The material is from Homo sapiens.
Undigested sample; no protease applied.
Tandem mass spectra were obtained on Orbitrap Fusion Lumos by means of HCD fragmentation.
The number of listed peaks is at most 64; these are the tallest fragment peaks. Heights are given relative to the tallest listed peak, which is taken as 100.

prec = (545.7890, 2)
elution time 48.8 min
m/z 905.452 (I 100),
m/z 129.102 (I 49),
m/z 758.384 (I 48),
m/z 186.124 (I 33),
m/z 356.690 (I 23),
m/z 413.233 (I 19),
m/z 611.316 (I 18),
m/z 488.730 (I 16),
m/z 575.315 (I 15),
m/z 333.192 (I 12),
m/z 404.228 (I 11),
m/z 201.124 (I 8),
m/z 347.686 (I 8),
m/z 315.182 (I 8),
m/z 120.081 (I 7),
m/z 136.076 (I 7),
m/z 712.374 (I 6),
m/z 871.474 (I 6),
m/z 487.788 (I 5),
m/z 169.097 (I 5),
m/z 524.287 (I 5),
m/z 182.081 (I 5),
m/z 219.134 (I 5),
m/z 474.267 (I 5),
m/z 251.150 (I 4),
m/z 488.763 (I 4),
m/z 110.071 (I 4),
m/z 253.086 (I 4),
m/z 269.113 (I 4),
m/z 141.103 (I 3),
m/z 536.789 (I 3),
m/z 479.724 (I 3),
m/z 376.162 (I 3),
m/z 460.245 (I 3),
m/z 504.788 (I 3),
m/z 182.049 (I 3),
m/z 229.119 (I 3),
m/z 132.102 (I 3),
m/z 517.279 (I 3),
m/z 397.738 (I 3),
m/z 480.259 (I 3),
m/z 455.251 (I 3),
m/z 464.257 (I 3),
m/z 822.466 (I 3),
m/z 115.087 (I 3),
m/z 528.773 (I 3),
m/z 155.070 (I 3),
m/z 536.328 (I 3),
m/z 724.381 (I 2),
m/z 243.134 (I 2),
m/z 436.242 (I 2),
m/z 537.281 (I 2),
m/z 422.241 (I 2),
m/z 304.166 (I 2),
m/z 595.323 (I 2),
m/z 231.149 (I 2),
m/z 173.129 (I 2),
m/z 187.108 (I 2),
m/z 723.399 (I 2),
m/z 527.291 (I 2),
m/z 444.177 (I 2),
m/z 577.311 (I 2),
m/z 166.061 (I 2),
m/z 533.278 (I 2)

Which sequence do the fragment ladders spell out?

The precursor sits at m/z 545.7890 with charge 2+, so the neutral mass is 1089.563 Da.

The y series is read from the C-terminus and starts from water plus a proton (19.018):
y1 182.081: +163.063 = Y
y2 269.113: +87.032 = S
y4 524.287: +255.174 = possibly R + V (order not shown)
y5 611.316: +87.029 = S
y6 758.384: +147.068 = F
y7 905.452: +147.068 = F
Gap between the last y ion and the whole peptide (MH+): 185.12 = possibly G + K (order not shown)

b series, read from the N-terminus, starting from a proton (1.007):
b2 186.124: +185.117 = possibly G + K (order not shown)
b3 333.192: +147.068 = F
b4 480.259: +147.067 = F
b6 723.399: +243.140 = possibly D + K, or R + S (order not shown)
b7 822.466: +99.067 = V
From the final b ion to the full peptide (MH+, water subtracted): 250.09 = possibly C + F, or S + Y (order not shown)

Across the two ladders, b 723.399 to the complement of y 524.287: 156.11 = R

So far the sequence reads {185.117}FFSRVSY, with masses in place of the unread parts.

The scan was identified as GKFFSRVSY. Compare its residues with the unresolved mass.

GK accounts for the 185.117 gap (calc. 185.116).
Total: 1089.561 Da calculated, 1089.563 Da from the precursor.

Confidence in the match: 0.99
Explained peaks: y1+ 182.081, y2+ 269.113, y4+ 524.287, y5+ 611.316, y6+ 758.384, y7+ 905.452, y8++ 517.279, b2+ 186.124, b3+ 333.192, b4+ 480.259, b6+ 723.399, b7+ 822.466, b8++ 455.251, b2-NH3+ 169.097, b3-H2O+ 315.182, precursor-NH3++ 537.281, int. VS 187.108, Imm-F 120.081, Imm-Y 136.076